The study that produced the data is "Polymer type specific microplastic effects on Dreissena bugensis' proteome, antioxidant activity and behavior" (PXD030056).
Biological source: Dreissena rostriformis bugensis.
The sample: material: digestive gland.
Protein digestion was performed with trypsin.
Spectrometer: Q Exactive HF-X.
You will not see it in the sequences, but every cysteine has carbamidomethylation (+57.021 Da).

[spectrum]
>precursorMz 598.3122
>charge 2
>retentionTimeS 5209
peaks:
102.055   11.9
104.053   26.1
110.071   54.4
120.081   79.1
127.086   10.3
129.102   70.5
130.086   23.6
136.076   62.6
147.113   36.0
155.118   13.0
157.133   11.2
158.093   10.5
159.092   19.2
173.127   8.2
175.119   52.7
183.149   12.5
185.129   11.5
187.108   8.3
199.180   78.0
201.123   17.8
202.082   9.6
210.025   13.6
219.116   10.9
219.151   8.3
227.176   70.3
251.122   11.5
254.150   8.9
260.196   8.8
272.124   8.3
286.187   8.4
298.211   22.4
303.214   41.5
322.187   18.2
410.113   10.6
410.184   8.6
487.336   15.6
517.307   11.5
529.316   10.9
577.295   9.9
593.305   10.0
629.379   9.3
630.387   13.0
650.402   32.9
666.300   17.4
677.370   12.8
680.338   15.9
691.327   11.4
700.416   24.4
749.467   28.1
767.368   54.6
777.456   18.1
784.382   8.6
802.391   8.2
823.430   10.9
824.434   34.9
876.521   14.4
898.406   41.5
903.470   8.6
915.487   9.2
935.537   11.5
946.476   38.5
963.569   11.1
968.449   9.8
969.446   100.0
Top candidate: LLAMSSAAEFR [0.99]
Mods: none
Molecular formula: C52H86N14O16S
Calculated mass: 1194.6067 Da
Error: +2.6 ppm
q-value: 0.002
From protein: Pur-alpha (DPMN_006504, A0A9D4MUA2)
Residues the ladder does not order: A7-E9
Matched peaks: y1+ = 175.119; y2+ = 322.187; y5+ = 593.305; y6+ = 680.338; y7+ = 767.368; y8+ = 898.406; y9+ = 969.446; b2+ = 227.176; b3+ = 298.211; y1-NH3+ = 158.093; a2+ = 199.180; AAE internal = 272.124; imm E = 102.055; imm M = 104.053; imm F = 120.081